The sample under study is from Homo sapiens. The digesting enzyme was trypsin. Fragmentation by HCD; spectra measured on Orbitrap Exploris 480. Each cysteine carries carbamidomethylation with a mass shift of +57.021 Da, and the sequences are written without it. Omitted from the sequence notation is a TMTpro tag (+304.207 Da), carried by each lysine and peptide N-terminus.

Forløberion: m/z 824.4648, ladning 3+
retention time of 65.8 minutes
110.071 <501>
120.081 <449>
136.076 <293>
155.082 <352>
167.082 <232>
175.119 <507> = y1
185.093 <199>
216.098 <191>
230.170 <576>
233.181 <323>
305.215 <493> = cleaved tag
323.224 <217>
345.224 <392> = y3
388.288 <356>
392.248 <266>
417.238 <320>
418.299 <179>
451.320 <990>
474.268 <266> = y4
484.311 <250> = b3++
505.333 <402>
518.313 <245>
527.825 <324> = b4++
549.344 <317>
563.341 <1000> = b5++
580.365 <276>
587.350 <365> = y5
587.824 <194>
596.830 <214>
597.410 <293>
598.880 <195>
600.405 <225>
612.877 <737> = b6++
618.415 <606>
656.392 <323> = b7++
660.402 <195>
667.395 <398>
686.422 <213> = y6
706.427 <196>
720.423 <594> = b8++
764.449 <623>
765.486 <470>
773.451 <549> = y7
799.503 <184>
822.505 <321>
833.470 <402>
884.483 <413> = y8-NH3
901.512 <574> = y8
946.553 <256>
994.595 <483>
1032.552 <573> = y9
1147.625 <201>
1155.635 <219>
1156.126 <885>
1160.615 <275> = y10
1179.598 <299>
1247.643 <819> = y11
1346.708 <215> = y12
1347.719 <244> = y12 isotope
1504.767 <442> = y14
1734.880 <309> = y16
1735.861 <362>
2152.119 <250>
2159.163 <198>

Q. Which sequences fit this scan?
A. KTESAVSQMQSVIELGR
Confidence: almost certain

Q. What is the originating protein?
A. Isoleucine--tRNA ligase, cytoplasmic (IARS1, P41252), residues 817 to 833.

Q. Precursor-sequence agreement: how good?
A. +0.6 ppm, based on a calculated m/z of 824.4643.